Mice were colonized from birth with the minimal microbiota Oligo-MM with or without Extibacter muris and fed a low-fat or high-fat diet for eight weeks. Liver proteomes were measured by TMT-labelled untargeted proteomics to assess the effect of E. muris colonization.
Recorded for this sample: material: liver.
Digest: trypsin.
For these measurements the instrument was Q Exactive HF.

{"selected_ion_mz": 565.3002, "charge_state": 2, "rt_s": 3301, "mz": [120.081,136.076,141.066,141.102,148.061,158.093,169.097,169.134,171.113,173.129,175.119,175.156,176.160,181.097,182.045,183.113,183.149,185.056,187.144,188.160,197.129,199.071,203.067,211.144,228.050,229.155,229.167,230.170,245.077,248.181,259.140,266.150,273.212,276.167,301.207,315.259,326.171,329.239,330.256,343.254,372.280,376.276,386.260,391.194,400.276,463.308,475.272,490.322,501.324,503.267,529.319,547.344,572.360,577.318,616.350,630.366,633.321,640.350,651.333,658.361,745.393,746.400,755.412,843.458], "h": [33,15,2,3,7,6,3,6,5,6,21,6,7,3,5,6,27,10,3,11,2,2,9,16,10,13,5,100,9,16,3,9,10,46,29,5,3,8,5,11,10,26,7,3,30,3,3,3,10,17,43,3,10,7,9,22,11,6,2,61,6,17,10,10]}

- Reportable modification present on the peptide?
  Yes. Reportable: a TMT 6/10/11-plex tag on the N-terminus.

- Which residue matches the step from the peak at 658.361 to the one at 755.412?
  Gap: 97.051 | Match: proline (P) | Residue mass: 97.053

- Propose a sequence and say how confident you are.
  {"(tmt)-AVEEPLNE": "highly likely"}

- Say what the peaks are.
  230.170: cleaved tag
658.361: b4+
529.319: b3+
400.276: b2+
301.207: b1+
630.366: a4+
273.212: a1+
755.412: b5+
501.324: a3+
372.280: a2+
245.077: y2-NH3+
148.061: y1+
640.350: b4-H2O+

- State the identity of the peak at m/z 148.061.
  m/z 148.061 is identified as y1+, representing the last residue (E), charge 1+.

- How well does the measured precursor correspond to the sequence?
  Theoretical m/z 565.3006; mass error -0.6 ppm.

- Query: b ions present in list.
  b1, b2, b3, b4 and b5.

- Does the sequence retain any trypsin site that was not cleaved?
  Zero missed sites.